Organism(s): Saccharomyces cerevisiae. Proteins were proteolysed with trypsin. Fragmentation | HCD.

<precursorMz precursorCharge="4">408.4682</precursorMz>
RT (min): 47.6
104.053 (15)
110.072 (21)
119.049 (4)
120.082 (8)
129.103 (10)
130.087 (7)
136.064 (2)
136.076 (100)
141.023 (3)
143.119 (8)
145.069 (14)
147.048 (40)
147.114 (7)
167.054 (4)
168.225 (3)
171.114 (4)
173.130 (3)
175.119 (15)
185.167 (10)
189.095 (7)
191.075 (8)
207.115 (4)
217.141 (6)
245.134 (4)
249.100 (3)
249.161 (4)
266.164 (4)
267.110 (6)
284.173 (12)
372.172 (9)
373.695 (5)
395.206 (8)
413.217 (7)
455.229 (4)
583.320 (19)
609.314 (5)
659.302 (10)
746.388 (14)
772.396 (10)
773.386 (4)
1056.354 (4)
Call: YAHMVGLLYGIEHK (99%)
Chemical formula: C76H115N19O19S
Mass error: +6.1 ppm
Cleavages seen: 8 of 13
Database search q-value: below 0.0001
Source protein: Small ribosomal subunit protein mS27 (MRP13, P12686)
Precursor neutral mass: 1629.844 Da
Order taken from the database: Y1-H3, M4-G6, G10-I11
Fragment ions: 104.053: immonium M, 110.072: immonium H, 129.103: y1-H2O, 130.087: y1-NH3, 136.076: immonium Y, 143.119: internal GL-CO, 147.114: y1, 171.114: internal GL, 207.115: y3++, 249.100: internal EH-H2O, 266.164: y2-H2O, 267.110: internal EH, 284.173: y2, 372.172: b3, 373.695: y6++, 395.206: y3-H2O, 413.217: y3, 583.320: y5, 659.302: b6, 746.388: y6, 772.396: b7